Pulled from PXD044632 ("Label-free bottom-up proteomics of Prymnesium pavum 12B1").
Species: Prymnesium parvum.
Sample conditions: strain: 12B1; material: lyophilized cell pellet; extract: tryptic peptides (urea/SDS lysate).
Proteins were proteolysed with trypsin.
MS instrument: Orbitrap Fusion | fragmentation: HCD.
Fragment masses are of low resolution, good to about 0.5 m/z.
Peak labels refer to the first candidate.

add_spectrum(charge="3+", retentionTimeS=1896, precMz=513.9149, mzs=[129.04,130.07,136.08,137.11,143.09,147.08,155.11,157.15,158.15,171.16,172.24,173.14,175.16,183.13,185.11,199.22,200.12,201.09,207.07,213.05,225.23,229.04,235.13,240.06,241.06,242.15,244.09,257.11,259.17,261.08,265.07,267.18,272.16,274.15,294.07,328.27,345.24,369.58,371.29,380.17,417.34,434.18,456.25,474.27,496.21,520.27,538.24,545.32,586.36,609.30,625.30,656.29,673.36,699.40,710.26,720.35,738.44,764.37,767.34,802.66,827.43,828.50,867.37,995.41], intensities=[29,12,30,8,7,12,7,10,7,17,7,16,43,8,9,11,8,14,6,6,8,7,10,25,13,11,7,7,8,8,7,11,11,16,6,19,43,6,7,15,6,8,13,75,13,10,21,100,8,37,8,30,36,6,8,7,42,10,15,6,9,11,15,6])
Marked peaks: 175.16 [y1 +R], 274.15 [y2 +V], 345.24 [y3 +A], 173.14 [y3++], 474.27 [y4 +E], 545.32 [y5 +A], 673.36 [y6 +Q], 380.17 [b3 +LEH], 538.24 [b5 +SA], 609.30 [b6 +A], 738.44 [b7 +E], 369.58 [b7++], 867.37 [b8 +E], 434.18 [b8++], 995.41 [b9 +Q], 157.15 [y1-H2O], 257.11 [y2-NH3], 456.25 [y4-H2O], 656.29 [y6-NH3], 520.27 [b5-H2O], 720.35 [b7-H2O]
Rank 1: LEHSAAEEQAEAVR
Probability: 99%
Mods: none
Chemical formula: C63H102N20O25
Calculated monoisotopic mass: 1538.7325 Da
Precursor error: -6.2 ppm
Explained intensity: 55%
Bond coverage: 10 of 13
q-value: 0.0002
Protein: Parahox neighbor (AB1Y20_014783, A0AB34IBV9)
Organism: Prymnesium parvum
Observed mass: 1538.723 Da
Stretches of unproven order: L1-H3, S4-A5